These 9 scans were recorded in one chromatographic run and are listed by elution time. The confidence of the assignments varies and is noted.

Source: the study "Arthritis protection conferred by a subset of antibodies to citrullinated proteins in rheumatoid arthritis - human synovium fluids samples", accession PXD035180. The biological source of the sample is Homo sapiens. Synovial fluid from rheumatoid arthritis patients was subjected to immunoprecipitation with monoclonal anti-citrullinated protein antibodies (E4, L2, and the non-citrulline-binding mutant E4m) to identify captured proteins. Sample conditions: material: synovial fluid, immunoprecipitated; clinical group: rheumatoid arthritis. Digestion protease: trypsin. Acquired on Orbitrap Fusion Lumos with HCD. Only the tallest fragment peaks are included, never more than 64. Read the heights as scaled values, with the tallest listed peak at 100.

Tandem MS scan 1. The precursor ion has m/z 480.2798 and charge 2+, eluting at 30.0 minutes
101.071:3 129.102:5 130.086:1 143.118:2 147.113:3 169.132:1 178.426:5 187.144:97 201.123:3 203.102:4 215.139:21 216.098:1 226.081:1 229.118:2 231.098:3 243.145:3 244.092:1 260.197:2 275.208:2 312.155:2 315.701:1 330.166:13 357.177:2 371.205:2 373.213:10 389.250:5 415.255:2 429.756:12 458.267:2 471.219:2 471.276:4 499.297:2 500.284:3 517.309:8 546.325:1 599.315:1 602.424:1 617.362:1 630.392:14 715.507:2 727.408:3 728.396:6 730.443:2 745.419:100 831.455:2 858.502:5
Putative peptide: TLDIQNKK
Confidence: 99%
Taxon: Homo sapiens
Order not shown by the fragments: none
Peak identities:
101.071 3 immonium Q
129.102 5 y1-H2O
130.086 1 y1-NH3
143.118 2 none
147.113 3 y1
169.132 1 none
178.426 5 none
187.144 97 a2
201.123 3 int. LD-CO
203.102 4 none
215.139 21 b2
216.098 1 none
226.081 1 none
229.118 2 int. LD
231.098 3 none
243.145 3 int. NK
244.092 1 none
260.197 2 none
275.208 2 y2
312.155 2 b3-H2O
315.701 1 y5(2+)
330.166 13 b3
357.177 2 int. DIQ
371.205 2 int. QNK
373.213 10 y6(2+)
389.250 5 y3
415.255 2 none
429.756 12 y7(2+)
458.267 2 none
471.219 2 int. DIQN
471.276 4 precursor-H2O(2+)
499.297 2 y4-H2O
500.284 3 y4-NH3
517.309 8 y4
546.325 1 none
599.315 1 none
602.424 1 none
617.362 1 none
630.392 14 y5
715.507 2 none
727.408 3 y6-H2O
728.396 6 y6-NH3
730.443 2 none
745.419 100 y6
831.455 2 none
858.502 5 y7

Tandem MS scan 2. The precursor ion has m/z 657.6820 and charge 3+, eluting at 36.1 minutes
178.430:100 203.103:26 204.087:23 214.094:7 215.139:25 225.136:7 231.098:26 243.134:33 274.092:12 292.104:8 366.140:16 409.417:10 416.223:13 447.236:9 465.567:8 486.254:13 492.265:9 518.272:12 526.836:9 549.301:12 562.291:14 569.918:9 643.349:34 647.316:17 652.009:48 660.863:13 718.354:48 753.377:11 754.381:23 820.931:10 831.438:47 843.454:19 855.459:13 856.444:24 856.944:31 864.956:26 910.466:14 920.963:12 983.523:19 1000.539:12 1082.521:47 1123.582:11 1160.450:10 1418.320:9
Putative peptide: LEALKEN(deam)GGARLAEYHAK
Confidence: 70%
Peak identities:
178.430 100 none
203.103 26 none
204.087 23 none
214.094 7 none
215.139 25 a2
225.136 7 none
231.098 26 none
243.134 33 b2
274.092 12 none
292.104 8 none
366.140 16 none
409.417 10 none
416.223 13 y7(2+)
447.236 9 none
465.567 8 none
486.254 13 int. LKEN(deam)
492.265 9 none
518.272 12 y4
526.836 9 none
549.301 12 y10-H2O(2+)
562.291 14 b11-NH3(2+)
569.918 9 none
643.349 34 none
647.316 17 y5
652.009 48 precursor-NH3(3+)
660.863 13 none
718.354 48 y6
753.377 11 none
754.381 23 none
820.931 10 y15-NH3(2+)
831.438 47 y7
843.454 19 none
855.459 13 none
856.444 24 b8
856.944 31 none
864.956 26 y16(2+)
910.466 14 none
920.963 12 y17-NH3(2+)
983.523 19 none
1000.539 12 none
1082.521 47 none
1123.582 11 b11-NH3
1160.450 10 none
1418.320 9 none

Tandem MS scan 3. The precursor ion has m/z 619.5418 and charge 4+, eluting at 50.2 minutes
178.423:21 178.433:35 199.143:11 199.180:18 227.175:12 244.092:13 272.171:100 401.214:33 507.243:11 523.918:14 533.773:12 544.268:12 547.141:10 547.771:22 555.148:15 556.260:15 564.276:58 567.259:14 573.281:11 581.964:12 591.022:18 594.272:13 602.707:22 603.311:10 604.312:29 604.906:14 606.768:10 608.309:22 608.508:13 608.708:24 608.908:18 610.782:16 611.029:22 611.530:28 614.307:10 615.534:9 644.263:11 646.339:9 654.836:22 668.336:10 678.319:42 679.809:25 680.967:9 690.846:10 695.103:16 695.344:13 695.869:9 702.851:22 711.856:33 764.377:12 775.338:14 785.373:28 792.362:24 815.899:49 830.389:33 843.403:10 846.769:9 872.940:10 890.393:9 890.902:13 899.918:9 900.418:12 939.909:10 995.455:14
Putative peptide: DQT(-h2o)IRFDHVITNM(ox)NNNYEPR
Confidence: 40%
Lower-ranked matches: DQTIRFD(-h2o)HVITNM(ox)NNNYEPR (40%)
Peak identities for the leading candidate:
178.423 21 none
178.433 35 none
199.143 11 none
199.180 18 none
227.175 12 none
244.092 13 b2
272.171 100 y2
401.214 33 y3
507.243 11 none
523.918 14 b13(3+)
533.773 12 none
544.268 12 none
547.141 10 none
547.771 22 b9(2+)
555.148 15 none
556.260 15 int. RFDH
564.276 58 y4
567.259 14 none
573.281 11 none
581.964 12 none
591.022 18 none
594.272 13 none
602.707 22 none
603.311 10 none
604.312 29 b10(2+)
604.906 14 none
606.768 10 none
608.309 22 none
608.508 13 none
608.708 24 none
608.908 18 none
610.782 16 none
611.029 22 none
611.530 28 none
614.307 10 none
615.534 9 none
644.263 11 none
646.339 9 none
654.836 22 b11(2+)
668.336 10 none
678.319 42 y5
679.809 25 none
680.967 9 none
690.846 10 none
695.103 16 none
695.344 13 none
695.869 9 none
702.851 22 b12-H2O(2+)
711.856 33 b12(2+)
764.377 12 none
775.338 14 y6-NH3
785.373 28 b13(2+)
792.362 24 y6
815.899 49 none
830.389 33 none
843.403 10 none
846.769 9 none
872.940 10 none
890.393 9 none
890.902 13 b15-NH3(2+)
899.918 9 none
900.418 12 none
939.909 10 none
995.455 14 none

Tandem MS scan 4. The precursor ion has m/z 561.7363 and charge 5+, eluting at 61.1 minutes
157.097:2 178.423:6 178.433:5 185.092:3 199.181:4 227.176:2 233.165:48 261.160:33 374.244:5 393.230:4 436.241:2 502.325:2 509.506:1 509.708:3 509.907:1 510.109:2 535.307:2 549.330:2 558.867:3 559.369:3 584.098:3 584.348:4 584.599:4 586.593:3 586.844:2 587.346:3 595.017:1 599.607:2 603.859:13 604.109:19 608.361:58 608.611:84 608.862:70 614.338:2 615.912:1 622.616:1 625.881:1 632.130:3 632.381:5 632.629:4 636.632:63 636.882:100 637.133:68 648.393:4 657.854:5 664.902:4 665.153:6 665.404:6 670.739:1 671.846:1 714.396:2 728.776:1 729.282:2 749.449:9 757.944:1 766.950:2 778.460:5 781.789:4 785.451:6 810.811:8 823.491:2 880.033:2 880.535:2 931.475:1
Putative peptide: FIIPSPKRPVKLLSGGNTLHLVSTTK via the M+1 peak
Confidence: 90%
Taxon: Homo sapiens
Order not shown by the fragments: F1-I2, P6-L12, G15-L19, S23-K26
Peak identities:
157.097 2 none
178.423 6 none
178.433 5 none
185.092 3 none
199.181 4 none
227.176 2 none
233.165 48 a2
261.160 33 b2
374.244 5 b3
393.230 4 y7(2+)
436.241 2 y4
502.325 2 none
509.506 1 y24(5+)
509.708 3 y24(5+) isotope
509.907 1 y24(5+) 2nd isotope
510.109 2 y24(5+) 3rd isotope
535.307 2 y5
549.330 2 none
558.867 3 none
559.369 3 none
584.098 3 none
584.348 4 none
584.599 4 none
586.593 3 none
586.844 2 none
587.346 3 none
595.017 1 none
599.607 2 none
603.859 13 none
604.109 19 none
608.361 58 none
608.611 84 none
608.862 70 none
614.338 2 y12(2+)
615.912 1 none
622.616 1 none
625.881 1 none
632.130 3 none
632.381 5 none
632.629 4 none
636.632 63 none
636.882 100 none
637.133 68 none
648.393 4 y6
657.854 5 y13(2+)
664.902 4 none
665.153 6 none
665.404 6 none
670.739 1 none
671.846 1 none
714.396 2 y14(2+)
728.776 1 none
729.282 2 none
749.449 9 y21(3+)
757.944 1 none
766.950 2 none
778.460 5 y22(3+)
781.789 4 none
785.451 6 y7
810.811 8 y23(3+)
823.491 2 none
880.033 2 none
880.535 2 none
931.475 1 none

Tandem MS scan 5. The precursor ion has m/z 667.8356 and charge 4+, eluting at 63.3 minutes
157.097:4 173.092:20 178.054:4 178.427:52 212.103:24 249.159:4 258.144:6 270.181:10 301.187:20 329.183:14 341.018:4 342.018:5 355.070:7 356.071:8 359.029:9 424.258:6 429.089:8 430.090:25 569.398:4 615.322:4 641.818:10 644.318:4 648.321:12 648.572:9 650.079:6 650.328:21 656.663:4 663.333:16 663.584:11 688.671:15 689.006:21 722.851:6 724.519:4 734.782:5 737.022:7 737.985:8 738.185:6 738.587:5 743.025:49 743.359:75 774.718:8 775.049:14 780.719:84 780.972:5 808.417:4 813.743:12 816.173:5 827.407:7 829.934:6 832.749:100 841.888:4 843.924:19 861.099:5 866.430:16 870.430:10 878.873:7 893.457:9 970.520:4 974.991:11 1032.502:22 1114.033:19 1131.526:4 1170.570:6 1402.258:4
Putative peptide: ATGVLYDYVNKYHW(diox)EHTGLTLR
Confidence: 35%
Peak identities:
157.097 4 int. GV
173.092 20 b2
178.054 4 none
178.427 52 none
212.103 24 b3-H2O
249.159 4 none
258.144 6 int. TGV
270.181 10 int. GVL
301.187 20 a4
329.183 14 b4
341.018 4 none
342.018 5 none
355.070 7 none
356.071 8 none
359.029 9 none
424.258 6 b5-H2O
429.089 8 none
430.090 25 none
569.398 4 none
615.322 4 none
641.818 10 none
644.318 4 none
648.321 12 none
648.572 9 none
650.079 6 y21(4+)
650.328 21 y15(3+)
656.663 4 none
663.333 16 precursor-H2O(4+)
663.584 11 precursor-NH3(4+)
688.671 15 y16(3+)
689.006 21 y16(3+) isotope
722.851 6 y11(2+)
724.519 4 none
734.782 5 none
737.022 7 none
737.985 8 none
738.185 6 none
738.587 5 none
743.025 49 y17(3+)
743.359 75 y17(3+) isotope
774.718 8 none
775.049 14 none
780.719 84 y18(3+)
780.972 5 none
808.417 4 none
813.743 12 y19(3+)
816.173 5 none
827.407 7 none
829.934 6 none
832.749 100 y20(3+)
841.888 4 none
843.924 19 y13(2+)
861.099 5 none
866.430 16 y21(3+)
870.430 10 none
878.873 7 none
893.457 9 y14(2+)
970.520 4 none
974.991 11 y15(2+)
1032.502 22 y16(2+)
1114.033 19 y17(2+)
1131.526 4 b19-H2O(2+)
1170.570 6 y18(2+)
1402.258 4 none

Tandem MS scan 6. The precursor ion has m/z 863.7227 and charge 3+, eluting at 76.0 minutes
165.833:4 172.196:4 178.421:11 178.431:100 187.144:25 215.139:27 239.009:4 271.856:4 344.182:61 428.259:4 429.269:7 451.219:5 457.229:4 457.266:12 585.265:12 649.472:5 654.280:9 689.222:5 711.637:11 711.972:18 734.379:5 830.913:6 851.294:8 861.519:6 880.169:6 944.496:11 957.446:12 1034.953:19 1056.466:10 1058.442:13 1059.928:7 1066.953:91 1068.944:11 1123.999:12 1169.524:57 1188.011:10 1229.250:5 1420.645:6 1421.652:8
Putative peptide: TLEIPGNSDPNM(ox)IPDGDFNSYVR plus a sodium ion in place of a proton (+21.982 Da), site not determined
Confidence: 30%
Lower-ranked matches: TLEIP(ox)GNSDPNMIPDGDFNSYVR plus a sodium ion in place of a proton (+21.982 Da), site not determined (10%)
Peak identities for the leading candidate:
165.833 4 none
172.196 4 none
178.421 11 none
178.431 100 none
187.144 25 a2
215.139 27 b2
239.009 4 none
271.856 4 none
344.182 61 b3
428.259 4 none
429.269 7 a4
451.219 5 none
457.229 4 none
457.266 12 b4
585.265 12 y10(2+)
649.472 5 none
654.280 9 none
689.222 5 none
711.637 11 none
711.972 18 none
734.379 5 none
830.913 6 none
851.294 8 none
861.519 6 none
880.169 6 none
944.496 11 none
957.446 12 y8
1034.953 19 y19-CH4SO(2+)
1056.466 10 none
1058.442 13 y19-NH3(2+)
1059.928 7 none
1066.953 91 y19(2+)
1068.944 11 none
1123.999 12 none
1169.524 57 y10
1188.011 10 y21(2+)
1229.250 5 none
1420.645 6 b13
1421.652 8 b13 isotope

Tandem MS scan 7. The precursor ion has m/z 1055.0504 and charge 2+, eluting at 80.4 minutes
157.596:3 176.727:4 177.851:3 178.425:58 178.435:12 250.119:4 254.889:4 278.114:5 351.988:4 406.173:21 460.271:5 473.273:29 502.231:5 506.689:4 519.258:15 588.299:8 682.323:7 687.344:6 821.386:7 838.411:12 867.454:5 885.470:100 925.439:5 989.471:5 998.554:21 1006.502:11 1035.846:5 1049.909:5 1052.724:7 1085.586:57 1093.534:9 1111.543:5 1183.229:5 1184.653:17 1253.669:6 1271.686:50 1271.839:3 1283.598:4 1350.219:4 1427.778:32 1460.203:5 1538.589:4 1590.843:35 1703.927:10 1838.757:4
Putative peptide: NYQLYK(fo)SVSLPSLDPASAK
Confidence: 90%
Taxon: Homo sapiens
Order not shown by the fragments: N1-Y2, P11-L13, P15-K19
Peak identities:
157.596 3 none
176.727 4 none
177.851 3 none
178.425 58 none
178.435 12 none
250.119 4 a2
254.889 4 none
278.114 5 b2
351.988 4 none
406.173 21 b3
460.271 5 none
473.273 29 y5
502.231 5 b4-NH3
506.689 4 none
519.258 15 b4
588.299 8 y6
682.323 7 b5
687.344 6 none
821.386 7 b6-NH3
838.411 12 b6
867.454 5 none
885.470 100 y9
925.439 5 b7
989.471 5 none
998.554 21 y10
1006.502 11 b8-H2O
1035.846 5 none
1049.909 5 none
1052.724 7 none
1085.586 57 y11
1093.534 9 b9-H2O
1111.543 5 b9
1183.229 5 none
1184.653 17 y12
1253.669 6 y13-H2O
1271.686 50 y13
1271.839 3 none
1283.598 4 none
1350.219 4 none
1427.778 32 y14
1460.203 5 none
1538.589 4 none
1590.843 35 y15
1703.927 10 y16
1838.757 4 none

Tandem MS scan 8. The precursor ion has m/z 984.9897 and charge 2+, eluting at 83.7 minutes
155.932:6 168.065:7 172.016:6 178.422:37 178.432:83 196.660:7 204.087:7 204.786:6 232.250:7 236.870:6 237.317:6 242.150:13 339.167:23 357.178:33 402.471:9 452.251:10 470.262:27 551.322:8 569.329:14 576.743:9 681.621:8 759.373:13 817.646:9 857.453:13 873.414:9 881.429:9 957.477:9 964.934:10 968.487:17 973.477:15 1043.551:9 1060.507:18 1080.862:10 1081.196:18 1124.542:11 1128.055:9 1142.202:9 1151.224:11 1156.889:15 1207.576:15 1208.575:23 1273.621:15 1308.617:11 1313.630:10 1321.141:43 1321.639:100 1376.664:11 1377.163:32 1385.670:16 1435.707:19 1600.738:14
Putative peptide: Q(deam)NLEPLFDSYTSELRR
Confidence: 35%
Peak identities:
155.932 6 none
168.065 7 none
172.016 6 none
178.422 37 none
178.432 83 none
196.660 7 none
204.087 7 none
204.786 6 none
232.250 7 none
236.870 6 none
237.317 6 none
242.150 13 none
339.167 23 b3-H2O
357.178 33 b3
402.471 9 none
452.251 10 none
470.262 27 none
551.322 8 none
569.329 14 none
576.743 9 none
681.621 8 none
759.373 13 none
817.646 9 none
857.453 13 none
873.414 9 none
881.429 9 none
957.477 9 none
964.934 10 none
968.487 17 none
973.477 15 none
1043.551 9 none
1060.507 18 none
1080.862 10 none
1081.196 18 none
1124.542 11 none
1128.055 9 none
1142.202 9 none
1151.224 11 none
1156.889 15 none
1207.576 15 none
1208.575 23 none
1273.621 15 y10
1308.617 11 none
1313.630 10 none
1321.141 43 none
1321.639 100 none
1376.664 11 none
1377.163 32 none
1385.670 16 none
1435.707 19 none
1600.738 14 none

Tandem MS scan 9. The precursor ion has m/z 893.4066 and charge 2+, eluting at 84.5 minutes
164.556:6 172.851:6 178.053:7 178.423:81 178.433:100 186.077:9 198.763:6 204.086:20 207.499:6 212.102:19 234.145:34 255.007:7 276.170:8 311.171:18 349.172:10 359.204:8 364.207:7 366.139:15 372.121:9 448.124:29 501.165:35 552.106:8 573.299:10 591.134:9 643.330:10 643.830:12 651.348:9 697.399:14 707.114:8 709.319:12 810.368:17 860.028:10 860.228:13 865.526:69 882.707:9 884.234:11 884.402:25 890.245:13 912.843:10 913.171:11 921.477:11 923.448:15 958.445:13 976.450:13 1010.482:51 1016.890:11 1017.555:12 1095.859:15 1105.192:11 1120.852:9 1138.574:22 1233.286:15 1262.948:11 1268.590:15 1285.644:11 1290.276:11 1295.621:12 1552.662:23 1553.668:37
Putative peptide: C(pyrocam)VEEFKSLTSC(cam)LDSK
Confidence: 70%
Peak identities:
164.556 6 none
172.851 6 none
178.053 7 none
178.423 81 none
178.433 100 none
186.077 9 none
198.763 6 none
204.086 20 none
207.499 6 none
212.102 19 none
234.145 34 y2
255.007 7 none
276.170 8 none
311.171 18 none
349.172 10 y3
359.204 8 none
364.207 7 none
366.139 15 none
372.121 9 b3
448.124 29 none
501.165 35 b4
552.106 8 none
573.299 10 none
591.134 9 none
643.330 10 y11(2+)
643.830 12 y11(2+) isotope
651.348 9 none
697.399 14 none
707.114 8 none
709.319 12 y6
810.368 17 y7
860.028 10 none
860.228 13 none
865.526 69 none
882.707 9 none
884.234 11 none
884.402 25 precursor-H2O(2+)
890.245 13 none
912.843 10 none
913.171 11 none
921.477 11 none
923.448 15 y8
958.445 13 b8-H2O
976.450 13 b8
1010.482 51 y9
1016.890 11 none
1017.555 12 none
1095.859 15 none
1105.192 11 none
1120.852 9 none
1138.574 22 y10
1233.286 15 none
1262.948 11 none
1268.590 15 none
1285.644 11 y11
1290.276 11 none
1295.621 12 none
1552.662 23 b13
1553.668 37 b13 isotope